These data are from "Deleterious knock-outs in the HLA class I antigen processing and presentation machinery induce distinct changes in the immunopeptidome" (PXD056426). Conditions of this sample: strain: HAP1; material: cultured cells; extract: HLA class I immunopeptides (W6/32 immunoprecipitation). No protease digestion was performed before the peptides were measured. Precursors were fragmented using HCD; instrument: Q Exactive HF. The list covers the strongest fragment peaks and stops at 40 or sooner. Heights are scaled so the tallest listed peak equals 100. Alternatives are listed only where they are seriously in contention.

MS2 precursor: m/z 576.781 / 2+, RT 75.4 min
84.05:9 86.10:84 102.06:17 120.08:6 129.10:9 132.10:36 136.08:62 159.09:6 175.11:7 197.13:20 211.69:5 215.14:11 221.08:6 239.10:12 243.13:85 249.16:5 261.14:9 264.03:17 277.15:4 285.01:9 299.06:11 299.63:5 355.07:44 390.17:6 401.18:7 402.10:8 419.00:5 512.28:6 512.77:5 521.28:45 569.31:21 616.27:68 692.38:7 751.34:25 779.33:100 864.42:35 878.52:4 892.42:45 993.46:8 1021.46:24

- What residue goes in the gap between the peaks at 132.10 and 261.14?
  Gap: 129.04 | Match: glutamate (E) | Residue mass: 129.04

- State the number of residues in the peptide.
  Its length is 9 residues.

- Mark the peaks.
  y1 = 132.10 | y2 = 261.14 | b3 = 401.18 | b5 = 616.27 | b6 = 779.33 | b6++ = 390.17 | b7 = 892.42 | b8 = 1021.46 | y2-H2O = 243.13 | b5-H2O++ = 299.63 | a6 = 751.34 | a7 = 864.42 | a8 = 993.46 | internal YL-CO = 249.16 | internal YL = 277.15 | imm. E-H2O = 84.05 | imm. L/I = 86.10 | imm. E = 102.06 | imm. Y = 136.08

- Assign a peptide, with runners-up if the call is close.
  REDSQYLEL - secure, 99%